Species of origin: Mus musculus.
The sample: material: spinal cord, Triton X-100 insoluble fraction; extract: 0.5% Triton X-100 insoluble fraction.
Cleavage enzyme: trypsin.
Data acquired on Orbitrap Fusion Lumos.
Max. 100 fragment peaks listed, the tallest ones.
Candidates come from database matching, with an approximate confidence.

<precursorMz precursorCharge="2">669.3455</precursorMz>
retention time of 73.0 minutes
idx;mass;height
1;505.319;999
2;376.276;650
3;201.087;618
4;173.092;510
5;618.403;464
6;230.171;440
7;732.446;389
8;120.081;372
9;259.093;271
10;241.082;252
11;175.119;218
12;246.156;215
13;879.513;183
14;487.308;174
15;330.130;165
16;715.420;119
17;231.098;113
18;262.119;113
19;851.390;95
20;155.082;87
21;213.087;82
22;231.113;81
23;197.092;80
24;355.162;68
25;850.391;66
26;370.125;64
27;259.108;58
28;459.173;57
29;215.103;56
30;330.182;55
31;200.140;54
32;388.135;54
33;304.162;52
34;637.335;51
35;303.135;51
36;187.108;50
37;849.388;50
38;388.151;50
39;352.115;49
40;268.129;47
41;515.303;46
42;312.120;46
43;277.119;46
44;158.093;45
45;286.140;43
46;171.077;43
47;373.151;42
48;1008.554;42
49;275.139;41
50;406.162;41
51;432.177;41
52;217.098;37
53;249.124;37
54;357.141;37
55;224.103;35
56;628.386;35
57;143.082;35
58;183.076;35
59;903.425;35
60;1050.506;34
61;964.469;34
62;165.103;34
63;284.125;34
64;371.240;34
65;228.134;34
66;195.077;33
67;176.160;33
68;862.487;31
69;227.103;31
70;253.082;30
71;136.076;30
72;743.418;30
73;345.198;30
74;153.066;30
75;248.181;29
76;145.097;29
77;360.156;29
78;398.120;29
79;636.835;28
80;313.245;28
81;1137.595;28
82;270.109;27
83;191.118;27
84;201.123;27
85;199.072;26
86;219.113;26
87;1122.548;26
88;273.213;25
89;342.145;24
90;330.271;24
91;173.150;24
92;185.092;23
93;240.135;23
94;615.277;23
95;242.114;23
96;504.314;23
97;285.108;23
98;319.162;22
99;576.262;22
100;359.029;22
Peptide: AEEEFNIEK(tmt)
Chance of being right: 99%
Other contenders: -
Molecular formula: C56[13C]4H93N12[15N]O21
Calculated monoisotopic mass: 1336.6714 Da
Mass error: +3.8 ppm
Matched intensity: 68%
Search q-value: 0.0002
Precursor neutral mass: 1336.676 Da
Order not fixed by the main ion series: A1-E2
Annotated peaks: 120.081 imm(F) | 173.092 a2 | 183.076 b2-H2O | 200.140 internal-NI-CO | 201.087 b2 | 228.134 internal-NI | 230.171 cleaved tag | 231.098 internal-EE-CO | 241.082 internal-EE-H2O | 249.124 internal-EF-CO | 259.093 internal-EE | 259.108 internal-EF-H2O | 262.119 internal-FN | 277.119 internal-EF | 312.120 b3-H2O | 330.130 b3 | 370.125 internal-EEE-H2O | 376.276 y1 | 388.135 internal-EEE | 388.151 internal-EEF-H2O | 406.162 internal-EEF | 459.173 b4 | 487.308 y2-H2O | 505.319 y2 | 618.403 y3 | 715.420 y4-NH3 | 732.446 y4 | 862.487 y5-NH3 | 879.513 y5 | 1008.554 y6 | 1137.595 y7